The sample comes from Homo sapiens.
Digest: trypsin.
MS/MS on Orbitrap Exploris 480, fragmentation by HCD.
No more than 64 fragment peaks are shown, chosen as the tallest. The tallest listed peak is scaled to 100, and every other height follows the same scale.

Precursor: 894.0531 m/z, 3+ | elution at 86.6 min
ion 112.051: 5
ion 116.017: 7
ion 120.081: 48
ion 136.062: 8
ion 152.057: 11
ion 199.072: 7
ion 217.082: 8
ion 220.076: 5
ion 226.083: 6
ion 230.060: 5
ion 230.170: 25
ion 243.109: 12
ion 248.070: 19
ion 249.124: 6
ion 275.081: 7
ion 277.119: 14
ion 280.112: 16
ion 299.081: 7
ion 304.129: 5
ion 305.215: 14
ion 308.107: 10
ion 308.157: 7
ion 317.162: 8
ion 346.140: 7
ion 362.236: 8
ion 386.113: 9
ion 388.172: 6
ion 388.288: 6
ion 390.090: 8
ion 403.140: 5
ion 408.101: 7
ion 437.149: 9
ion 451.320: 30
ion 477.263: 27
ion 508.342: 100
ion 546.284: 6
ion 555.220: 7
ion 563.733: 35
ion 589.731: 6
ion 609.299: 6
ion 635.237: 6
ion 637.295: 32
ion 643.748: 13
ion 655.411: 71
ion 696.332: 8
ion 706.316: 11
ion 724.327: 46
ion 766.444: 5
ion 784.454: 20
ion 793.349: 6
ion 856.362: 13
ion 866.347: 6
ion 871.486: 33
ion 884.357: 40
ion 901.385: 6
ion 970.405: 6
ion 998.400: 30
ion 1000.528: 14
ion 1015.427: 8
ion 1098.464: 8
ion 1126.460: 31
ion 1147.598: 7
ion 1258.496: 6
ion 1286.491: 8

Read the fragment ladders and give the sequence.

In neutral form, the 3+ precursor at m/z 894.0531 has a mass of 2679.137 Da.

Here is the y series, read from the C-terminus and starting from water plus a proton (19.018):
y1 451.320: +432.302 = K(+304.21)
y2 508.342: +57.022 = G
y3 655.411: +147.069 = F
y4 784.454: +129.043 = E
y5 871.486: +87.032 = S
y6 1000.528: +129.042 = E
y7 1147.598: +147.070 = F
Whole peptide (MH+) minus the last y ion: 1532.55 = a gap of unknown composition

b series, read from the N-terminus, starting from a proton (1.007):
b1 362.236: +361.229 = G with the terminal +304.21
b2 477.263: +115.027 = D
b3 637.295: +160.032 = C(+57.02)
b4 724.327: +87.032 = S
b5 884.357: +160.030 = C(+57.02)
b6 998.400: +114.043 = N
b7 1126.460: +128.060 = Q
b8 1286.491: +160.031 = C(+57.02)

Between the cleavages of b 1286.491 and y 1147.598, by the precursor mass: 247.06 = a gap consistent with C(+57.02) + S

Partial sequence: [+304.2071]-GDC[+57.0215]SC[+57.0215]NQC[+57.0215][247.06]FESEFGK[+304.2071].

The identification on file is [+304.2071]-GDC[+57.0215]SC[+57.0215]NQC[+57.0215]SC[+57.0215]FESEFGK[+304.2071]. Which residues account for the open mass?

247.06: SC[+57.0215], 247.063 by calculation
Its calculated mass is 2679.132 Da, and the precursor gives 2679.137.

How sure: 0.99
Annotated peaks:
| m/z | ion |
|---|---|
| 120.08 | imm(F) |
| 199.07 | int. ES-H2O |
| 217.08 | int. ES |
| 220.08 | int. C[+57.0215]S-CO |
| 230.06 | int. C[+57.0215]S-H2O |
| 243.11 | int. NQ |
| 248.07 | int. C[+57.0215]S |
| 249.12 | int. FE-CO |
| 275.08 | int. C[+57.0215]N |
| 277.12 | int. FE |
| 280.11 | int. C[+57.0215]F-CO |
| 305.22 | cleaved tag |
| 308.11 | int. C[+57.0215]F |
| 362.24 | b1 |
| 390.09 | int. C[+57.0215]SC[+57.0215]-H2O |
| 403.14 | int. C[+57.0215]NQ |
| 408.10 | int. C[+57.0215]SC[+57.0215] |
| 437.15 | int. C[+57.0215]FE |
| 451.32 | y1 |
| 477.26 | b2 |
| 508.34 | y2 |
| 609.30 | a3 |
| 637.30 | b3 |
| 655.41 | y3 |
| 696.33 | a4 |
| 706.32 | b4-H2O |
| 724.33 | b4 |
| 766.44 | y4-H2O |
| 784.45 | y4 |
| 856.36 | a5 |
| 866.35 | b5-H2O |
| 871.49 | y5 |
| 884.36 | b5 |
| 970.41 | y13-NH3++ |
| 998.40 | b6 |
| 1000.53 | y6 |
| 1098.46 | a7 |
| 1126.46 | b7 |
| 1147.60 | y7 |
| 1258.50 | a8 |
| 1286.49 | b8 |